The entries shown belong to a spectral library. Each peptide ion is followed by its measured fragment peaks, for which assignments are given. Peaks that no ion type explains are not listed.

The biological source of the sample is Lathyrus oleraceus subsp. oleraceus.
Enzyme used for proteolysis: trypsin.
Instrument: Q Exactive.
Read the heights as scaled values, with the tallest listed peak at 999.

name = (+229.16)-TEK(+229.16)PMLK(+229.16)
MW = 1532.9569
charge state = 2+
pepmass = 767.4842
# MZ | rel. int. | assignment
230.170 | 789 | intact tag
303.223 | 33 | a1
331.219 | 74 | b1
376.277 | 147 | y1
432.266 | 37 | a2
460.261 | 130 | b2
489.357 | 84 | y2
717.452 | 507 | y4
789.524 | 128 | a3
817.520 | 177 | b3
1017.618 | 67 | a5
1045.614 | 80 | b5
1533.963 | 999 | precursor
Confidence in the match: very likely

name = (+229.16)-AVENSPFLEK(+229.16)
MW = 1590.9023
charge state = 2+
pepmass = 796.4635
# MZ | rel. int. | assignment
230.170 | 999 | intact tag
273.212 | 194 | a1
301.207 | 434 | b1
372.280 | 114 | a2
376.275 | 308 | y1
400.275 | 204 | b2
501.324 | 53 | a3
505.317 | 153 | y2
529.318 | 214 | b3
615.366 | 65 | a4
618.402 | 102 | y3
643.360 | 244 | b4
712.382 | 47 | b5-H2O
862.523 | 271 | y5
946.516 | 56 | a7
949.556 | 73 | y6
974.511 | 91 | b7
1063.601 | 50 | y7
1192.638 | 45 | y8
1216.639 | 62 | b9
Confidence in the match: very likely

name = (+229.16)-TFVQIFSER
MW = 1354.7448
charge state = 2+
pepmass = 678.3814
# MZ | rel. int. | assignment
112.087 | 77 | Imm-R-NH3
120.081 | 497 | Imm-F
158.092 | 125 | y1-NH3
175.119 | 399 | y1
230.170 | 999 | intact tag
303.223 | 97 | a1
304.162 | 38 | y2
331.218 | 158 | b1
375.204 | 54 | internal FVQ
450.292 | 57 | a2
478.285 | 205 | b2
521.236 | 51 | y4-NH3
538.264 | 41 | y4
549.359 | 57 | a3
577.354 | 236 | b3
705.414 | 394 | b4
818.499 | 107 | b5
878.475 | 54 | y7
1025.536 | 65 | y8
1355.745 | 332 | precursor
Confidence in the match: near certain

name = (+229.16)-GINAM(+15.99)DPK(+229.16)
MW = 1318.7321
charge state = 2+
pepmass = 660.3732
# MZ | rel. int. | assignment
230.170 | 295 | intact tag
259.196 | 48 | a1
287.191 | 141 | b1
372.281 | 153 | a2
376.276 | 85 | y1
400.276 | 99 | b2
455.316 | 10 | y2-H2O
473.328 | 999 | y2
486.324 | 124 | a3
514.319 | 152 | b3
557.361 | 57 | a4
585.355 | 128 | b4
588.353 | 17 | y3
668.394 | 51 | b5-CH4SO
671.395 | 12 | y4-CH4SO
742.428 | 15 | y5-CH4SO
783.420 | 500 | b6-CH4SO
847.416 | 24 | b6
856.472 | 12 | y6-CH4SO
Confidence in the match: near certain

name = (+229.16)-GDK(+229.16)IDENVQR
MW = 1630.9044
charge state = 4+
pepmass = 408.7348
# MZ | rel. int. | assignment
112.087 | 90 | Imm-R-NH3
158.092 | 74 | y1-NH3
175.119 | 308 | y1
230.170 | 161 | intact tag
286.151 | 185 | y2-NH3
303.177 | 163 | y2
343.161 | 91 | internal ENV
385.219 | 37 | y3-NH3
402.246 | 155 | y3
628.305 | 120 | y5-NH3
645.331 | 631 | y5
759.488 | 123 | b3
855.544 | 70 | b4-NH3
872.570 | 441 | b4
970.572 | 179 | b5-NH3
987.598 | 999 | b5
1202.690 | 158 | a7
1230.685 | 148 | b7
Confidence in the match: very likely

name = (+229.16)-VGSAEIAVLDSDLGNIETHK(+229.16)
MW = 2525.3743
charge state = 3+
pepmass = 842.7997
# MZ | rel. int. | assignment
110.072 | 81 | Imm-H
171.113 | 39 | internal AV
172.072 | 38 | internal GN
201.123 | 35 | internal LD-CO
203.066 | 29 | internal DS
229.118 | 83 | internal LD
230.170 | 652 | intact tag
285.155 | 57 | internal LGN
301.243 | 57 | a1
307.694 | 31 | y3²⁺
316.151 | 28 | internal LDS
318.093 | 40 | internal DSD
329.238 | 64 | b1
363.211 | 29 | y4-H2O²⁺
376.276 | 523 | y1
386.260 | 51 | b2
473.292 | 90 | b3
513.334 | 383 | y2
516.336 | 29 | a4
544.330 | 138 | b4
614.382 | 252 | y3
645.375 | 98 | a5
673.372 | 999 | b5
725.416 | 63 | y4-H2O
743.425 | 218 | y4
758.463 | 39 | a6
786.455 | 596 | b6
856.503 | 66 | y5
857.493 | 976 | b7
956.562 | 376 | b8
970.553 | 30 | y6
1027.574 | 95 | y7
1069.646 | 46 | b9
1184.677 | 55 | b10
1386.736 | 63 | b12
Confidence in the match: near certain